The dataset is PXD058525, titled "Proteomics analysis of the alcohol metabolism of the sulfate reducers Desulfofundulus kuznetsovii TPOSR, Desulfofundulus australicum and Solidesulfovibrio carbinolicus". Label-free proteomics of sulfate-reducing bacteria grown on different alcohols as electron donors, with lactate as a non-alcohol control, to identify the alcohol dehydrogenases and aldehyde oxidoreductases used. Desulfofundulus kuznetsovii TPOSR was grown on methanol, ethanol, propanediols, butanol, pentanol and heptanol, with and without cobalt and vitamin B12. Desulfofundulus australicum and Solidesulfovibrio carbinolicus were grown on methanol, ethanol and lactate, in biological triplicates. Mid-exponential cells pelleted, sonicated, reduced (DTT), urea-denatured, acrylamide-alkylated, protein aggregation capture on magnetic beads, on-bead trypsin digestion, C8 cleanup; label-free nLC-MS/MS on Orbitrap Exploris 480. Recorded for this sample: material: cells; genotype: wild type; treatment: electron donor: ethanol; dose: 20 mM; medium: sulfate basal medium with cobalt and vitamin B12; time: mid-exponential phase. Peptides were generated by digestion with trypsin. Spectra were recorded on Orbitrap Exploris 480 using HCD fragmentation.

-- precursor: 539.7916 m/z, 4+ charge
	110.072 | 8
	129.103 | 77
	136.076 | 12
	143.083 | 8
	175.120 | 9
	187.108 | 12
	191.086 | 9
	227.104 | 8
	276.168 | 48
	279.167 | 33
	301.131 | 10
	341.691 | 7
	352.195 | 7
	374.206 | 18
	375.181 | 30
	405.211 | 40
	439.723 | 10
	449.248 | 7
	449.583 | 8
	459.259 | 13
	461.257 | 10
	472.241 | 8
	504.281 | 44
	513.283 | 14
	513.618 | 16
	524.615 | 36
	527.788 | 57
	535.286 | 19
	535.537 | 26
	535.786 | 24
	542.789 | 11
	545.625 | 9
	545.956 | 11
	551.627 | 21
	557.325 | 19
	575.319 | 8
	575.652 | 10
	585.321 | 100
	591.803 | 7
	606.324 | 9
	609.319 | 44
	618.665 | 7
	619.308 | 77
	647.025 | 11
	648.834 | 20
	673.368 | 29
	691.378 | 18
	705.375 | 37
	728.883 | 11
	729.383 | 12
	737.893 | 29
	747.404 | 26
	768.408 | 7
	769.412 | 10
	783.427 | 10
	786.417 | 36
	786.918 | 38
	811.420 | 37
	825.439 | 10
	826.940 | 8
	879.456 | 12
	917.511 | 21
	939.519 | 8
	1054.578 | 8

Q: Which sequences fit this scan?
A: SMRPLPEKYHGLKDVETR (99%)

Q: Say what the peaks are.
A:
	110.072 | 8 H immonium
	129.103 | 77 ?
	136.076 | 12 Y immonium
	143.083 | 8 ?
	175.120 | 9 y1
	187.108 | 12 ?
	191.086 | 9 a2
	227.104 | 8 int. PE
	276.168 | 48 y2
	279.167 | 33 ?
	301.131 | 10 int. YH
	341.691 | 7 b6^2+
	352.195 | 7 y9^3+
	374.206 | 18 y6^2+
	375.181 | 30 b3
	405.211 | 40 y3
	439.723 | 10 ?
	449.248 | 7 y11^3+
	449.583 | 8 y11^3+ M+1
	459.259 | 13 y8^2+
	461.257 | 10 b8-18^2+
	472.241 | 8 b4
	504.281 | 44 y4
	513.283 | 14 b13^3+
	513.618 | 16 b13^3+ M+1
	524.615 | 36 y13^3+
	527.788 | 57 y9^2+
	535.286 | 19 parent-18^4+
	535.537 | 26 parent-17^4+
	535.786 | 24 parent-17^4+ M+1
	542.789 | 11 b9-18^2+
	545.625 | 9 ?
	545.956 | 11 ?
	551.627 | 21 b14^3+
	557.325 | 19 a5
	575.319 | 8 ?
	575.652 | 10 ?
	585.321 | 100 b5
	591.803 | 7 ?
	606.324 | 9 ?
	609.319 | 44 y10^2+
	618.665 | 7 ?
	619.308 | 77 y5
	647.025 | 11 ?
	648.834 | 20 b11^2+
	673.368 | 29 y11^2+
	691.378 | 18 ?
	705.375 | 37 b12^2+
	728.883 | 11 y12-18^2+
	729.383 | 12 y12-18^2+ M+1
	737.893 | 29 y12^2+
	747.404 | 26 y6
	768.408 | 7 ?
	769.412 | 10 ?
	783.427 | 10 a7
	786.417 | 36 y13^2+
	786.918 | 38 y13^2+ M+1
	811.420 | 37 b7
	825.439 | 10 ?
	826.940 | 8 b14^2+
	879.456 | 12 ?
	917.511 | 21 y8
	939.519 | 8 b8
	1054.578 | 8 y9

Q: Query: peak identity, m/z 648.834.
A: m/z: 648.834 | Ion: b11^2+ | Description: the first 11 residues (SMRPLPEKYHG), charge 2+

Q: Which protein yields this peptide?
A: Lysine--tRNA ligase (lysS, A0A4P6HML2, Solidesulfovibrio carbinolicus), residues 170 to 187.

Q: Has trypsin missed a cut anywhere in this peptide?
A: Yes: after K8 and K13 (2 in all).

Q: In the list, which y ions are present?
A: y1, y2, y3, y4, y5, y6, y8, y9, y10, y11, y12 and y13.